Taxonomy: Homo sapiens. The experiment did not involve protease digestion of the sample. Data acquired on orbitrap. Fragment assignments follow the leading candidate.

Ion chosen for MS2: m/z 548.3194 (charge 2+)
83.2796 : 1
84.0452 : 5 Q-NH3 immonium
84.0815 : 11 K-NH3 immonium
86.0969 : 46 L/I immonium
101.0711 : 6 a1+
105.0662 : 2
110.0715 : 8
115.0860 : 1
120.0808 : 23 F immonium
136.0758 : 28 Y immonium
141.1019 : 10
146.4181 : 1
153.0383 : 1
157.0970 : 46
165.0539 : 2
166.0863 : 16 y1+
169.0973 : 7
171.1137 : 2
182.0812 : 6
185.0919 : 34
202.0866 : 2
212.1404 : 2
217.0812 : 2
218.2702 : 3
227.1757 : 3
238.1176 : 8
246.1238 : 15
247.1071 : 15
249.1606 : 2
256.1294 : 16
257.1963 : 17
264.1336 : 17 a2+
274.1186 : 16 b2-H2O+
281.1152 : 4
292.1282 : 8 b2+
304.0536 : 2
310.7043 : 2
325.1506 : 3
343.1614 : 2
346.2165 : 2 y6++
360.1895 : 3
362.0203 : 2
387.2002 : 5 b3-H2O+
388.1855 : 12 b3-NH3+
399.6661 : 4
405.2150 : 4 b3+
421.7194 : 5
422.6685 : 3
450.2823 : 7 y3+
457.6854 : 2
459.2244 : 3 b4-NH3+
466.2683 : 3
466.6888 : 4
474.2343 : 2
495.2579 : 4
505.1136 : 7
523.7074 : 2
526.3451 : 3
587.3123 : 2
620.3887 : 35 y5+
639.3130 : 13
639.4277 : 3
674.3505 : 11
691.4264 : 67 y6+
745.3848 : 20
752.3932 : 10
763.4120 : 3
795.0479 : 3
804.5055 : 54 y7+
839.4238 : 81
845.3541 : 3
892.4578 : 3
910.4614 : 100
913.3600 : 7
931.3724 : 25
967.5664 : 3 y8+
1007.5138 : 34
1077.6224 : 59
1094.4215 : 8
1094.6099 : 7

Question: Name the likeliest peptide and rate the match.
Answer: QYLAAVRKF [0.99]
Probable co-eluting peptide: SPASIRTTDF [z=2] - 185.0919 b2+, 256.1294 b3+, 281.1152 y2+, 343.1614 b4+, 639.3130 y5+, 752.3932 y6+, 839.4238 y7+, 910.4614 y8+, 1007.5138 y9+